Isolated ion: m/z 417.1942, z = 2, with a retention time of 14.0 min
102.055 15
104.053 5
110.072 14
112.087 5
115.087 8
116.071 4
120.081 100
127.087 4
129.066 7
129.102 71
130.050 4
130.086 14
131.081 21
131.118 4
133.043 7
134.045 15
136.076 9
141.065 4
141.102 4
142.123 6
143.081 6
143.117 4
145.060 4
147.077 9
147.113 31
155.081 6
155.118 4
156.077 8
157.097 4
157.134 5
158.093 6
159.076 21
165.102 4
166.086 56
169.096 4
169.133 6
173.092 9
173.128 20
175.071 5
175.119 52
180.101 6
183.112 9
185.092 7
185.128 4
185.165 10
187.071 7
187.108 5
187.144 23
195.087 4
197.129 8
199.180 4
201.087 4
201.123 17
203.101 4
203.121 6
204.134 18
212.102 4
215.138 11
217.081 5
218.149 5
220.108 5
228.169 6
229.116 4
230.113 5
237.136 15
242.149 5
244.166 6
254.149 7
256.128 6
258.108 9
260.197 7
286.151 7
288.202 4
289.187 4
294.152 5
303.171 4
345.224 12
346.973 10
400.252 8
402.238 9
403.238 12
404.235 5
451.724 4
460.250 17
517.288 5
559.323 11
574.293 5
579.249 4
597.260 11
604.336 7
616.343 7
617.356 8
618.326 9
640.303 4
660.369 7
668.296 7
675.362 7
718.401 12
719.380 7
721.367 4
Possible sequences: unassigned

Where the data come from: Sample organism: Homo sapiens. The sample: strain: SH-SY5Y; material: cells; genotype: TurboID-TDP43 C244A mutant; extract: streptavidin pull-down. The protein sample was treated with trypsin for digestion. The spectra come from Q Exactive, and fragmentation was by HCD.